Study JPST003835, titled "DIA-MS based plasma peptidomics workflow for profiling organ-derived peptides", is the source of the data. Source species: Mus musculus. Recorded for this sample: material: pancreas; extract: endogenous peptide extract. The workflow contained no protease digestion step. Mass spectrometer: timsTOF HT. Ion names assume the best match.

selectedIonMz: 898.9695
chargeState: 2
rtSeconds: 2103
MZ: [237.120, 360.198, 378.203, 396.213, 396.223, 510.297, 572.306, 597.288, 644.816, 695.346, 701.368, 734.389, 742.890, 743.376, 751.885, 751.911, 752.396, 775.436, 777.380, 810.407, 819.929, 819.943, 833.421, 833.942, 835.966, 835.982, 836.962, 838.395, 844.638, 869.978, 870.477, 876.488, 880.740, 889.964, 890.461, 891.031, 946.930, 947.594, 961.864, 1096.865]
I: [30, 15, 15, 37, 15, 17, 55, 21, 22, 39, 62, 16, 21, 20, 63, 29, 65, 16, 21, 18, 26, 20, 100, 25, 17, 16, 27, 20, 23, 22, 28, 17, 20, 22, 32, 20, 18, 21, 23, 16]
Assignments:
396.213	y3
572.306	b5
644.816	b12^2+
701.368	b13^2+
751.885	b14^2+
833.421	b15^2+
378.203	y3-18
742.890	b14-18^2+
743.376	b14-17^2+
889.964	prec-18^2+
890.461	prec-17^2+
Assignment: SKDQLSEDASKVITYL
Conf.: very likely, 90%
Other contenders: -
Modified residues: none
Chemical formula: C78H129N19O29
Theoretical neutral mass: 1795.9204 Da
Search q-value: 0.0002
Taxon: Mus musculus
Precursor neutral mass: 1795.924 Da
Order not fixed by the main ion series: S1-L5, S6-V12